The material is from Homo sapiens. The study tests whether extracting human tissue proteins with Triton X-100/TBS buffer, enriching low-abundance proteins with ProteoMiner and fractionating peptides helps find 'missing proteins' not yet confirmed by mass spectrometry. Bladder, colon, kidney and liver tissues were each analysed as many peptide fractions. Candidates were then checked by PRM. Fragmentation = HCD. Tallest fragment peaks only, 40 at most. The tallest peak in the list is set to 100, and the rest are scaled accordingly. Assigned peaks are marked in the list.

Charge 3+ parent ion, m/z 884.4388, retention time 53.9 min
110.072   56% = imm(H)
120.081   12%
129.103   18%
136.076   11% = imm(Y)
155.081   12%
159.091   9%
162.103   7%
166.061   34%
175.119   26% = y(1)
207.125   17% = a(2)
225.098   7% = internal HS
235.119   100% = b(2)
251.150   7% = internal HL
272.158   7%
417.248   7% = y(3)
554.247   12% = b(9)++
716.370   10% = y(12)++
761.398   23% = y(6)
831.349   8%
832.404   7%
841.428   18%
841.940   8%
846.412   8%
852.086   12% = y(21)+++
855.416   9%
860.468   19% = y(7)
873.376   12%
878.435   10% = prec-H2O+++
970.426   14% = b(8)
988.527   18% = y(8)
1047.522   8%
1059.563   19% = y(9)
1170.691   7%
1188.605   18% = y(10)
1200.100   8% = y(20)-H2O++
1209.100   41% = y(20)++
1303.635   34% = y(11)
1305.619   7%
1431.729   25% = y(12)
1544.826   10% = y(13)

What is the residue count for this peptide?
Length: 22 residues.

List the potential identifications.
PHSQEYVEHLKDEAQVC[Carbamidomethyl]AIIER
Probability: 99%
Alternatives: none found